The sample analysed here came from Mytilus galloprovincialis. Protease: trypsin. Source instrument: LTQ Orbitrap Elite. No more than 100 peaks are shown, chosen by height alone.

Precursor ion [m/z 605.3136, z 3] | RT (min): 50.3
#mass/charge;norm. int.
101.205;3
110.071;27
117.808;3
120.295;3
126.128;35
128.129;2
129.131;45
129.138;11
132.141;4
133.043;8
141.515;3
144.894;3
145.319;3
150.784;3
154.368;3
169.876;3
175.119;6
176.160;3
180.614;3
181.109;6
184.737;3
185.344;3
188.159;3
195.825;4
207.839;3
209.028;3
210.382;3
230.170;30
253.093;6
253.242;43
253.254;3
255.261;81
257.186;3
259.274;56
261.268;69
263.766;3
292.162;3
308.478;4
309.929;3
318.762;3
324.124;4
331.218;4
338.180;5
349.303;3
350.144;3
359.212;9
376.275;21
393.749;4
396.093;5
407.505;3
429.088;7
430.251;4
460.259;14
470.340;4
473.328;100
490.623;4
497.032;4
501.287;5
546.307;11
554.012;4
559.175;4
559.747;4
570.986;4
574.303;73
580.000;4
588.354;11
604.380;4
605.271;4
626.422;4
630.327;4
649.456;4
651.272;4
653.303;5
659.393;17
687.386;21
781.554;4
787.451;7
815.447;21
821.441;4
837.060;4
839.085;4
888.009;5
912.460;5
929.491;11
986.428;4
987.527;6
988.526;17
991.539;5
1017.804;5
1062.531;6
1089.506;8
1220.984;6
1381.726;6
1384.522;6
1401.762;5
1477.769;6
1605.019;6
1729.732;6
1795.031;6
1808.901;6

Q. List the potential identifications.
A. [TMT6plex]-TENIQNC[Carbamidomethyl]HDPK[TMT6plex]
Certainty: 99%

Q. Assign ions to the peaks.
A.
- 376.28: y1+
- 473.33: y2+
- 588.35: y3+
- 331.22: b1+
- 460.26: b2+
- 574.30: b3+
- 687.39: b4+
- 815.45: b5+
- 929.49: b6+
- 912.46: b6-NH3+
- 546.31: a3+
- 659.39: a4+
- 787.45: a5+
- 350.14: internal-HDP
- 110.07: imm(H)
- 133.04: imm(C(cam))
- 230.17: whole tag
- 126.13: reporter
- 128.13: reporter
- 129.13: reporter
- 129.14: reporter